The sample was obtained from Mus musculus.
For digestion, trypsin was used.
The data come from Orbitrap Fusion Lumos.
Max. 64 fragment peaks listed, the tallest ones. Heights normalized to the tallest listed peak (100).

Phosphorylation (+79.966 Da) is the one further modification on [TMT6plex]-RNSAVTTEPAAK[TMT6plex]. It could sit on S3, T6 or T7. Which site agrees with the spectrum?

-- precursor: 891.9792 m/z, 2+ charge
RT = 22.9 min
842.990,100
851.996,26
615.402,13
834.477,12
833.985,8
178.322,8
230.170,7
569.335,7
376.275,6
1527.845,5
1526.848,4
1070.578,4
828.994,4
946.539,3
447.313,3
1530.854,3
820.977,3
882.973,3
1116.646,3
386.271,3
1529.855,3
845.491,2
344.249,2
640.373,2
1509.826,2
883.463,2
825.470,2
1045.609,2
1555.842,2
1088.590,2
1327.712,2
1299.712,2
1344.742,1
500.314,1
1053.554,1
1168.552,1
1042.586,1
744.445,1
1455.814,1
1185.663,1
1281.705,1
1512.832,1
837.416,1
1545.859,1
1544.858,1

Compatible with y7 at 946.539, y8 at 1045.609 and y9 at 1116.646: S3. Not compatible: T6. Take y6 at 845.491, y7 at 946.539 and y9 at 1116.646: this evidence fits S3 and not T7. Site: S3. Peptide: [TMT6plex]-RNS[Phospho]AVTTEPAAK[TMT6plex].

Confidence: 99%
Matched peaks:
842.990 → precursor-H3PO4++
615.402 → y4
230.170 → intact tag
569.335 → b3-H3PO4
376.275 → y1
1070.578 → b8-H3PO4
946.539 → y7
447.313 → y2
882.973 → precursor-H2O++
1116.646 → y9
386.271 → b1
845.491 → y6
640.373 → b4-H3PO4
883.463 → precursor-NH3++
1045.609 → y8
1299.712 → y11-H3PO4
500.314 → b2
1168.552 → b8
744.445 → y5
1185.663 → y10-H3PO4
837.416 → b5